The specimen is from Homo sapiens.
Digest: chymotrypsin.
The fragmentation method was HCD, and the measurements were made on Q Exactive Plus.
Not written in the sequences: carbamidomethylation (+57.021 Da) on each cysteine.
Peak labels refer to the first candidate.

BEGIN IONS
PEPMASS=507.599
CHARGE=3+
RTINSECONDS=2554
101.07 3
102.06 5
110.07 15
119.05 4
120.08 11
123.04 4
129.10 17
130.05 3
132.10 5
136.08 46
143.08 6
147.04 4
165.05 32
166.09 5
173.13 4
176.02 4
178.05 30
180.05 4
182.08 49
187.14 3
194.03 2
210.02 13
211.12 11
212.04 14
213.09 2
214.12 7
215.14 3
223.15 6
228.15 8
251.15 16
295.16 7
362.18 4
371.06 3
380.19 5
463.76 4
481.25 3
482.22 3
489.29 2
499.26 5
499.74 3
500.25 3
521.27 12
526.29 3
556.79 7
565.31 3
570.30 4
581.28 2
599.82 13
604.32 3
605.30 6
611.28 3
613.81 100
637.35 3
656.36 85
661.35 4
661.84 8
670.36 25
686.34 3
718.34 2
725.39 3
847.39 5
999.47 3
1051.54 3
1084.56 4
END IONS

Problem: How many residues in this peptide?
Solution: 14 residues.

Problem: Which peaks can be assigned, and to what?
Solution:
136.08  imm. Y
182.08  y1
211.12  b2-NH3
228.15  b2
295.16  y2
463.76  b9++
481.25  b5-H2O
499.26  b5
521.27  b10++
556.79  b11++
570.30  b6
605.30  b12-NH3++
613.81  b12++
661.35  b13-H2O++
661.84  b13-NH3++
670.36  b13++

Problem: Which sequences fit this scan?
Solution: ARPSSASIRDANLY
ID confidence: 0.99
Also possible: none

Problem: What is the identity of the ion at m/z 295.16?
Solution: m/z 295.16: y2, the last 2 residues (LY), charge 1+.

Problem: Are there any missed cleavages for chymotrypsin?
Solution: Yes: after L13 (1 in all).

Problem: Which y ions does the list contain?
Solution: y1 and y2.

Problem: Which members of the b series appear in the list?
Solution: b2, b5, b6, b9, b10, b11, b12 and b13.